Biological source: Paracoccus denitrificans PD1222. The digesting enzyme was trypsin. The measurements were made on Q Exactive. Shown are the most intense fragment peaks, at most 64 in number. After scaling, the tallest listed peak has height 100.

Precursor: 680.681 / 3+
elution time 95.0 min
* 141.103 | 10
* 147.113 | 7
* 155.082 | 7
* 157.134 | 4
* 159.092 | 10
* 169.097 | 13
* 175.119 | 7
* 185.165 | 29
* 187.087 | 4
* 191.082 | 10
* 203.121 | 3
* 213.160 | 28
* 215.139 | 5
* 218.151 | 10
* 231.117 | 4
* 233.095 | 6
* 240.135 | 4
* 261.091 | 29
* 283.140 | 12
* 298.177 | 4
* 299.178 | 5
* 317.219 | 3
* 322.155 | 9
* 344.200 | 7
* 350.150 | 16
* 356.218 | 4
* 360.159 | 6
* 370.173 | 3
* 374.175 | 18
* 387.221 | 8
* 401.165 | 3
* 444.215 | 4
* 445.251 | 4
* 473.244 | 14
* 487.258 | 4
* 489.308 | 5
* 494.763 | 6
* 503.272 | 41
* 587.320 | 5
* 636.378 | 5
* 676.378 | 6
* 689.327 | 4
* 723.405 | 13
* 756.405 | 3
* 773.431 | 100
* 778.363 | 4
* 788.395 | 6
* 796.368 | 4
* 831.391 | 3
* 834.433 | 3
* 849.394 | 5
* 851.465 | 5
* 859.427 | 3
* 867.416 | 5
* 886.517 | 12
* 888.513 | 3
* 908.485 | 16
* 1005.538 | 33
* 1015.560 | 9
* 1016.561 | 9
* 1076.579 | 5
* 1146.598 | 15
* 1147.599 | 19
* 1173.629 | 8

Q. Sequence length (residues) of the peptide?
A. It has 19 residues.

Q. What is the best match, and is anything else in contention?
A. {"YWMTTLAPAPGQSFTAVAK": 0.99}

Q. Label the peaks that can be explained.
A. y_1 147.11, y_2 218.15, y_3 317.22, y_5 489.31, y_6 636.38, y_7 723.41, y_8 851.47, y_9 908.49, y_10 1005.54, y_10++ 503.27, y_11 1076.58, y_12 1173.63, y_12++ 587.32, b_2 350.15, b_6 796.37, b_7 867.42, y_8-NH3 834.43, y_10-NH3++ 494.76, b_6-H2O 778.36, b_7-H2O 849.39, a_2 322.16, APA internal 240.14, PGQ internal 283.14, PGQS internal 370.17, W immonium 159.09

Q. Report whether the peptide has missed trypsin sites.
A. No.